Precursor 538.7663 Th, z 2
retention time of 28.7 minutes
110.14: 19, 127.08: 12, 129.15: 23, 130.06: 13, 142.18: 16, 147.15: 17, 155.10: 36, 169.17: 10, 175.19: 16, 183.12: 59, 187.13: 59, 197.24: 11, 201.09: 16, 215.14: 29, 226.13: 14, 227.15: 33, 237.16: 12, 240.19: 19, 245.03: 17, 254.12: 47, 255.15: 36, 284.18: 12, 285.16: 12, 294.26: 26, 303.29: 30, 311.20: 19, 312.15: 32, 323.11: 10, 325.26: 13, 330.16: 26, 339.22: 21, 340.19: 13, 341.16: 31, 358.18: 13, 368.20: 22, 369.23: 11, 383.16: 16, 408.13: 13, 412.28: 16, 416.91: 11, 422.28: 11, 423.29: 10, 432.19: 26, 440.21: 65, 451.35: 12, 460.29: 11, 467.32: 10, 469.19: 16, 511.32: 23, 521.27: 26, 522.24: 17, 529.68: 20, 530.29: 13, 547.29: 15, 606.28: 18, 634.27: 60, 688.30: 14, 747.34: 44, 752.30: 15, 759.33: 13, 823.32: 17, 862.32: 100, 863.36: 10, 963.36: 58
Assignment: ITDLSDEQR (prob. 99%)
Mods: none
Calculated mass: 1075.5146 Da
Precursor mass error: +3.2 ppm
Share of listed intensity explained: 36%
Neutral mass: 1075.518 Da
Order taken from the database: none
Interpreted peaks: 175.19 is y1 | 187.13 is a2 | 215.14 is b2 | 285.16 is y2-18 | 303.29 is y2 | 312.15 is b3-18 | 330.16 is b3 | 432.19 is y3 | 529.68 is prec-18^2 | 547.29 is y4 | 634.27 is y5 | 747.34 is y6 | 862.32 is y7 | 863.36 is y7 13C | 963.36 is y8

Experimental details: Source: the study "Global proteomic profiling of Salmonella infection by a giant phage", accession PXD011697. The sample under study is from Salmonella phage SPN3US. Sample conditions: material: cells; medium: M9CA medium with glucose. Digestion enzyme: trypsin. Acquisition was done on Orbitrap Fusion Lumos. Fragment tolerance: 0.5 m/z.